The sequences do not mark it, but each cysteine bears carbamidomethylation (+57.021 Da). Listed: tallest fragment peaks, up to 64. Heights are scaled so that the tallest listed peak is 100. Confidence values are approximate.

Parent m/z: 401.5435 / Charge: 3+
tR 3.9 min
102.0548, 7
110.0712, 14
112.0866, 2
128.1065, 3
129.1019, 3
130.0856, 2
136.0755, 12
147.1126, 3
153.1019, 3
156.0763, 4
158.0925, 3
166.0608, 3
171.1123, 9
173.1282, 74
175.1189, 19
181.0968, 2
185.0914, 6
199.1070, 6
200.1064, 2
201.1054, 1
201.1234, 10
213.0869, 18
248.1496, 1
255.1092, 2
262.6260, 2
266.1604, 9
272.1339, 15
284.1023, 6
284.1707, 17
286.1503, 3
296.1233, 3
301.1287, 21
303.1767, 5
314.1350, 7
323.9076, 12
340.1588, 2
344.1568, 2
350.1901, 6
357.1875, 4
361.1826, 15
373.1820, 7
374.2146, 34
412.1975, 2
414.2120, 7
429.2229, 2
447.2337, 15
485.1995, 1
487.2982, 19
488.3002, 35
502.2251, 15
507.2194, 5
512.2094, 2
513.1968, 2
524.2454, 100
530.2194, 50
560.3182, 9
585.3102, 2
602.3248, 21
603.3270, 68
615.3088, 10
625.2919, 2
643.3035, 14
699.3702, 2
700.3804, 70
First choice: RDEELIYHK (prob. 0.99)
Monoisotopic mass: 1201.6091 Da
Precursor error: -0.4 ppm
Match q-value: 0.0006
Neutral mass: 1201.609 Da
Order taken from the database: R1-D2
Matched peaks:
mz,ion
530.2194,b4+
284.1707,y2+
272.1339,b2+
502.2251,a4+
447.2337,y3+
643.3035,b5+
110.0712,imm(H)
136.0755,imm(Y)
615.3088,a5+
560.3182,y4+
266.1604,y2-H2O+
373.1820,a3+
102.0548,imm(E)
129.1019,y1-H2O+
147.1126,y1+
130.0856,y1-NH3+
625.2919,b5-H2O+
513.1968,b4-NH3+
512.2094,b4-H2O+
429.2229,y3-H2O+
112.0866,imm(R-NH3)
255.1092,b2-NH3+

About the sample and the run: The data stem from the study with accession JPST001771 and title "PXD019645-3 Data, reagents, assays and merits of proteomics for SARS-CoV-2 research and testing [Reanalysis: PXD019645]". The sample: material: cells. Protease: trypsin. The experiment used Orbitrap Fusion Lumos as its mass spectrometer.